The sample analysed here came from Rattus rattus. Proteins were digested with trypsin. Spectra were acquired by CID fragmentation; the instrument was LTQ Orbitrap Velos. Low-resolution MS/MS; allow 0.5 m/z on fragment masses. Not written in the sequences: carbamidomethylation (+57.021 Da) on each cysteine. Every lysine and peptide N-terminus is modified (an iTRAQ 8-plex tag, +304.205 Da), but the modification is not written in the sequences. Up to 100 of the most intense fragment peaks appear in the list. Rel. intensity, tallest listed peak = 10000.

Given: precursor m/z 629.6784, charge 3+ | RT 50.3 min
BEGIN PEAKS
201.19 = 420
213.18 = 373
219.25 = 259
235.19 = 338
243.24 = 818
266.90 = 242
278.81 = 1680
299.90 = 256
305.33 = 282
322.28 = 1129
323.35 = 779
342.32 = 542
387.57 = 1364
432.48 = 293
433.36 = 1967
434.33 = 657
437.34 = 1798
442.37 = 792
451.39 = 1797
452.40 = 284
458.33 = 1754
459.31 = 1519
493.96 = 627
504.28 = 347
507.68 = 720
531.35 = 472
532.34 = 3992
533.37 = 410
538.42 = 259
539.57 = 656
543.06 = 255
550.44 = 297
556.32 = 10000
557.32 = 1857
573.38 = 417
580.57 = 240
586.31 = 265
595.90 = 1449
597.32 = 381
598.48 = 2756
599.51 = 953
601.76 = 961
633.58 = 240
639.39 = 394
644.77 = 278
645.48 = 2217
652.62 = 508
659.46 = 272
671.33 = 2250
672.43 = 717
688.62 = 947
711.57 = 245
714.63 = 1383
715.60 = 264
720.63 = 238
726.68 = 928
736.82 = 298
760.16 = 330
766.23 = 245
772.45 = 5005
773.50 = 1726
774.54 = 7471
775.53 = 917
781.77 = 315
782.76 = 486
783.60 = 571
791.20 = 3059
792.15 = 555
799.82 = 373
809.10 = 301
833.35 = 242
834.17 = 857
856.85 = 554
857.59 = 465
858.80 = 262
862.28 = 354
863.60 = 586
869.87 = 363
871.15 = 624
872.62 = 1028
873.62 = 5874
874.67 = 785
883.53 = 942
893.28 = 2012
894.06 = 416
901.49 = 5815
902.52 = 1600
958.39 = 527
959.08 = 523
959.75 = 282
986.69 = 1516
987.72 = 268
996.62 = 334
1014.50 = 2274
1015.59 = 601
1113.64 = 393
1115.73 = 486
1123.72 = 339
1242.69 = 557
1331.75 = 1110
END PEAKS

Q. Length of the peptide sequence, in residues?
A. 13 residues in total.

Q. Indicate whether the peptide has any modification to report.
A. No reportable modification.

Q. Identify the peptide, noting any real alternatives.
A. QVIEVLETDPHFR, 99%

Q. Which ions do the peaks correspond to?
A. y4 = 556.32, b4 = 774.54, b5 = 873.62, y7 = 901.49, y6 = 772.45, b2 = 532.34, y8 = 1014.50, y5 = 671.33, b3 = 645.48, b1 = 433.36, b5(2+) = 437.34, y7(2+) = 451.39, y6 13C = 773.50, y4(2+) = 278.81, y7 13C = 902.52, y3 = 459.31, b6 = 986.69, y2 = 322.28, b9 = 1331.75, b4 13C = 775.53, b5 13C = 874.67, y5 13C = 672.43, b1 13C = 434.33, b6(2+) = 493.96, y8 13C = 1015.59, b11(2+) = 783.60, y10 = 1242.69, b7 = 1115.73, b2 13C = 533.37, y9 = 1113.64, b6 13C = 987.72

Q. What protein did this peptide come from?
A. Nucleobindin-2 (Nucb2, Q9JI85, Rattus norvegicus), residues 60 to 72.

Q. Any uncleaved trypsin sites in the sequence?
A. None were missed.

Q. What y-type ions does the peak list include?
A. y2, y3, y4, y5, y6, y7, y8, y9 and y10.

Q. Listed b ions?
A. b1, b2, b3, b4, b5, b6, b7, b9 and b11.